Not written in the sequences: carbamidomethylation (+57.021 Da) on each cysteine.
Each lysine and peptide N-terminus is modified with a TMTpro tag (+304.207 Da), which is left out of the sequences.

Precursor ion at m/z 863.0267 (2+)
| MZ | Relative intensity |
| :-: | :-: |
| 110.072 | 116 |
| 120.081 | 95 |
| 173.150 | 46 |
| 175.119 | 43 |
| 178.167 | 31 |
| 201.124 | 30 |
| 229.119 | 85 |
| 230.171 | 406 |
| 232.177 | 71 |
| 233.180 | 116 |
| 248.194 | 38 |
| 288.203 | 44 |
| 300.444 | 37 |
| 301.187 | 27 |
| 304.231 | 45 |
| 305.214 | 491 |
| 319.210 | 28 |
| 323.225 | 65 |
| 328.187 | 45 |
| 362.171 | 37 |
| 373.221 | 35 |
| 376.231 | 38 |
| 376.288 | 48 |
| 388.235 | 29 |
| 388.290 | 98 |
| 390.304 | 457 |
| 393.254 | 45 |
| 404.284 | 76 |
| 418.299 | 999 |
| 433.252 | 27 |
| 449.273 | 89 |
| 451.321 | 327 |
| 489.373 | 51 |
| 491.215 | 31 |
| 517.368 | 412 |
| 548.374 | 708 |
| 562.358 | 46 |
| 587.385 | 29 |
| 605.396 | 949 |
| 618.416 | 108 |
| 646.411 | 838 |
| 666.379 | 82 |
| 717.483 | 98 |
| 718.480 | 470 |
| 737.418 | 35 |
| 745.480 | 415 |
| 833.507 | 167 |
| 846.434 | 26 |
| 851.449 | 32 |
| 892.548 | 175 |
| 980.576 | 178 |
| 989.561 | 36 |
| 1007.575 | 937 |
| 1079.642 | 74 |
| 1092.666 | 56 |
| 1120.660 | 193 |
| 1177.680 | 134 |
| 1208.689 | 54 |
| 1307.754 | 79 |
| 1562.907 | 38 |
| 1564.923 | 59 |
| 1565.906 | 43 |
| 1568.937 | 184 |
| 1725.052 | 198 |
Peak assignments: 120.081 imm(F), 201.124 int VE-CO, 229.119 int VE, 305.214 intact tag, 328.187 int VEV, 362.171 int VFD, 390.304 a1, 418.299 b1, 451.321 y1, 489.373 a2, 491.215 int EVFD, 517.368 b2, 548.374 y2, 587.385 y3-H2O, 605.396 y3, 618.416 a3, 646.411 b3, 717.483 a4, 718.480 y4, 745.480 b4, 833.507 y5, 892.548 b5, 980.576 y6, 989.561 b6-H2O, 1007.575 b6, 1079.642 y7, 1092.666 a7, 1120.660 b7, 1177.680 b8, 1208.689 y8, 1307.754 y9, 1725.052 p
Rank 1: IVEVFDIGPK - 0.99
Modified residues: only the fixed ones
Elemental formula: C69[13C]14H135N13[15N]4O21
Calculated monoisotopic mass: 1724.0370 Da
Precursor error: +1.1 ppm
Protein: Collagen alpha-1(XII) chain (COL12A1, Q99715)
Measured neutral mass: 1724.039 Da
Order not shown by the fragments: none

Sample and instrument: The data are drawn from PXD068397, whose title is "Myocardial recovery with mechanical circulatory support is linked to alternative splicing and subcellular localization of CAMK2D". This sample is of Homo sapiens origin. The protease here was trypsin. Measurements were performed with Q Exactive HF-X as the instrument. Fragment peaks have been charge-reduced to 1+ wherever their charge could be determined.